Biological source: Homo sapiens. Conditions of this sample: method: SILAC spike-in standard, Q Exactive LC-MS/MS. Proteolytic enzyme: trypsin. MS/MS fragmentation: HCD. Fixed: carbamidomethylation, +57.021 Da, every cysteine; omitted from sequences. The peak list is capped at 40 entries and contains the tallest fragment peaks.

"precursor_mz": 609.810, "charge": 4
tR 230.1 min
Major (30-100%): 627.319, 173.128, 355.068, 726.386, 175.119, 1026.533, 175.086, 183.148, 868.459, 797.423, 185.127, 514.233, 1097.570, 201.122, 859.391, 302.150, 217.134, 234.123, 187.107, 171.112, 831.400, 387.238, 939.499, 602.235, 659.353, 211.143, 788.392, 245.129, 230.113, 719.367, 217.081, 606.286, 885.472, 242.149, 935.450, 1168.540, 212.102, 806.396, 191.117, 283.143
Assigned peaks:
mz,ion
175.119,y1
212.102,internal ASA-H2O
230.113,internal ASA
242.149,internal AAV
514.233,y4
606.286,b5
627.319,y5
719.367,b6
726.386,y6
788.392,b7-H2O
797.423,y7
806.396,b7
868.459,y8
935.450,b8
939.499,y9
1026.533,y10
1097.570,y11
ID: KNFESLSEAFSVASAAAVLSHN(deam)R
Estimated probability: 99%
Modified residues: deamidation on N22; Explained intensity: 44%; From protein: Dolichyl-diphosphooligosaccharide--protein glycosyltransferase subunit 2 (RPN2, P04844); Species: Homo sapiens; Precursor neutral mass: 2435.211 Da; Order not shown by the fragments: K1-S5, A9-V12, S20-N22